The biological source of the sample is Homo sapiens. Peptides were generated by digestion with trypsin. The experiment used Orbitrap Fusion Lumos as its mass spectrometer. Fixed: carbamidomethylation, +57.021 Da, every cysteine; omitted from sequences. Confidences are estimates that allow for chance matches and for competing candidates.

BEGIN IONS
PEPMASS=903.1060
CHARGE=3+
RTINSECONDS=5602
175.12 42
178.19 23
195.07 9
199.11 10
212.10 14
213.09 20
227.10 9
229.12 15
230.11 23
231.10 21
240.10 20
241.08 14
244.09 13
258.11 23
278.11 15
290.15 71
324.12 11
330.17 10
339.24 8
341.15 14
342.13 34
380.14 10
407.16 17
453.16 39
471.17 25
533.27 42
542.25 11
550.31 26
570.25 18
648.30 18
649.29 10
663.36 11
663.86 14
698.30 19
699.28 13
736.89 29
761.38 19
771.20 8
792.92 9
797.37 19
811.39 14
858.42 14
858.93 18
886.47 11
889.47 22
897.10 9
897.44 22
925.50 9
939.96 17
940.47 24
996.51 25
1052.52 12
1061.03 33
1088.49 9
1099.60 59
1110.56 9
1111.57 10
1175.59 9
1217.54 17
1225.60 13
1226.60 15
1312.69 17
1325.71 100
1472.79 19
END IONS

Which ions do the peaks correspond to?
1325.71 = y11; 290.15 = y2; 1099.60 = y9; 175.12 = y1; 533.27 = y4; 342.13 = b3-NH3; 1061.03 = y17(2+); 736.89 = y12(2+); 550.31 = y9(2+); 471.17 = b4-NH3; 996.51 = y16(2+); 940.47 = y15(2+) M+1; 230.11 = a2; 258.11 = b2; 889.47 = y7; 897.44 = prec-NH3(3+); 231.10 = int. ET; 213.09 = int. ET-H2O; 240.10 = b2-H2O; 1472.79 = y12; 698.30 = b6-H2O; 761.38 = y6; 570.25 = b5-NH3; 648.30 = y5; 407.16 = int. YNE; 939.96 = y15(2+); 1217.54 = b10-H2O; 229.12 = int. EV; 278.11 = int. YN; 858.42 = y14(2+); 811.39 = b7-H2O; 663.86 = y11(2+) M+1; 341.15 = b3-H2O; 241.08 = b2-NH3; 1225.60 = y20(2+); 244.09 = int. NE; 699.28 = b6-NH3; 1052.52 = y17-NH3(2+); 663.36 = y11(2+); 330.17 = int. TEV; 199.11 = int. PE-CO; 1110.56 = y18(2+); 1088.49 = b9-H2O; 227.10 = int. PE; 897.10 = prec-H2O(3+); 339.24 = int. PIK

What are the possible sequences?
QETEVELYNEFPEPIKLDKN(deam)DR
P(correct): 0.99

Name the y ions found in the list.
y1, y2, y4, y5, y6, y7, y9, y11, y12, y14, y15, y16, y17, y18 and y20.

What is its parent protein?
Ras-related protein Rab-7a (RAB7A, P51149), residues 176 to 197.